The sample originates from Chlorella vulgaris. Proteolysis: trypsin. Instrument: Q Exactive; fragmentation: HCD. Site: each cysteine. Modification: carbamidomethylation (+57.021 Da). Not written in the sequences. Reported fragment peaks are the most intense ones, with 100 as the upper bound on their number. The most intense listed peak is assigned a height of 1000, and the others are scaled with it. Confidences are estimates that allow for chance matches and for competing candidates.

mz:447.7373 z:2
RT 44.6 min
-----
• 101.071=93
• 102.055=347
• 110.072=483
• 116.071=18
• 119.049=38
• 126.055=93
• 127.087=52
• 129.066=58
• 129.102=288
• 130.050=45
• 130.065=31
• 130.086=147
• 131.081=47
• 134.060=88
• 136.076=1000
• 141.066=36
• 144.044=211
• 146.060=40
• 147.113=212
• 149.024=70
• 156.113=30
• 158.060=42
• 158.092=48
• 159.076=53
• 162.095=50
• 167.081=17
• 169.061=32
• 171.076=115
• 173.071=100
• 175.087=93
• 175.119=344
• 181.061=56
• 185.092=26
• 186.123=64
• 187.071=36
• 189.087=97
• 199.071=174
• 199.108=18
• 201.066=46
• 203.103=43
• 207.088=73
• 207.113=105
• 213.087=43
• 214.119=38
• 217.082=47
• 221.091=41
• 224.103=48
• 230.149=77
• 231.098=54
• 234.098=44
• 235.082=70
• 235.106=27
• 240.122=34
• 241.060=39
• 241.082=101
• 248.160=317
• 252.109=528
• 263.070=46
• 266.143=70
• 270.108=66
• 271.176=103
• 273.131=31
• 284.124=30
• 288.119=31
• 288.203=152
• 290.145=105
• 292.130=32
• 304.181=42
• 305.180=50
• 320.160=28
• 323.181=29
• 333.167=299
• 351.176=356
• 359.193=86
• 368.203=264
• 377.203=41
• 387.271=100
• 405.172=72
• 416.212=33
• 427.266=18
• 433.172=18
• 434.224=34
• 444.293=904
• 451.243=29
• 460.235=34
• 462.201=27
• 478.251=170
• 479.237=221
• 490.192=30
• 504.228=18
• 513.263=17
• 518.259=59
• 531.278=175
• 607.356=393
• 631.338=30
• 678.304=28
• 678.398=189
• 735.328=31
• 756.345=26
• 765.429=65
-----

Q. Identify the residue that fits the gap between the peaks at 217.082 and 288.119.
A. Here the gap is 71.037, a match for alanine (A) with its residue mass of 71.037.

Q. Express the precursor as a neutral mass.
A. The value is 893.460 Da, the product of (m/z − 1.00728) and 2.

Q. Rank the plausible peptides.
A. ESAYGVLR - near certain, 99%

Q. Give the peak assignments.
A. {"a1": 102.055, "Y immonium": 136.076, "y1-17": 158.092, "y1": 175.119, "a2": 189.087, "b2-18": 199.071, "b2": 217.082, "b3-18": 270.108, "y2-17": 271.176, "b3": 288.119, "y2": 288.203, "int. AYG": 292.130, "y5^2+": 304.181, "int. YGV": 320.160, "y3": 387.271, "y4-17": 427.266, "b4-18": 433.172, "y4": 444.293, "b5-18": 490.192, "y5": 607.356, "y6": 678.398, "y7": 765.429}

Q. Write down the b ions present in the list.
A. b2 and b3.